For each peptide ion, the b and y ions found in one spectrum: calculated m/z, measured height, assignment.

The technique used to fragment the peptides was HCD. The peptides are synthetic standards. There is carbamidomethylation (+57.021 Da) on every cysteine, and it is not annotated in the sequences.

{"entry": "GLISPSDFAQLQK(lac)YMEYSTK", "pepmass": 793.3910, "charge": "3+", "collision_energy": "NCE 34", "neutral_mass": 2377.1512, "mz": [147.113,171.113,248.160,284.197,335.193,371.229,498.256,627.298,758.339,921.402,1016.505,1121.518,1249.577,1362.661], "intensity": [72,56,34,22,54,39,47,42,48,100,24,59,24,40], "ion": ["y1","b2","y2","b3","y3","b4","y4","y5","y6","y7","b10","y8","y9","y10"]}

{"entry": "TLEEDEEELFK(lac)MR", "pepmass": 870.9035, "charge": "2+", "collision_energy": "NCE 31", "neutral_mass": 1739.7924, "mz": [175.119,215.139,306.159,344.182,448.239,473.224,506.276,588.251,653.344,699.316,717.294,718.327,766.428,846.336,895.471,975.379,1024.513,1153.556,1268.583,1397.625,1526.668], "intensity": [42,100,29,26,1,12,49,7,68,1,1,1,36,6,40,3,44,25,50,47,49], "ion": ["y1","b2","y2","b3","y6++","b4","y3","b5","y4","y10++","b6","b11++","y5","b7","y6","b8","y7","y8","y9","y10","y11"]}

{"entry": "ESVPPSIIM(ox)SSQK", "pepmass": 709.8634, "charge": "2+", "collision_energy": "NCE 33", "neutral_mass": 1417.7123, "mz": [147.113,217.082,275.171,362.203,449.235,503.766,552.292,596.271,709.355,710.372,822.439,823.456,909.471,1006.524,1103.577], "intensity": [7,13,2,1,3,19,100,3,6,4,2,2,7,21,22], "ion": ["y1","b2","y2","y3","y4","y9++","y10++","y5","y6","b7","y7","b8","y8","y9","y10"]}

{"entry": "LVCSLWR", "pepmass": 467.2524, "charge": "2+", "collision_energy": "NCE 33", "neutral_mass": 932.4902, "mz": [175.119,213.160,361.176,361.198,373.190,474.282,561.314,721.345,820.413], "intensity": [15,10,3,6,2,6,29,100,17], "ion": ["y1","b2","y5++","y2","b3","y3","y4","y5","y6"]}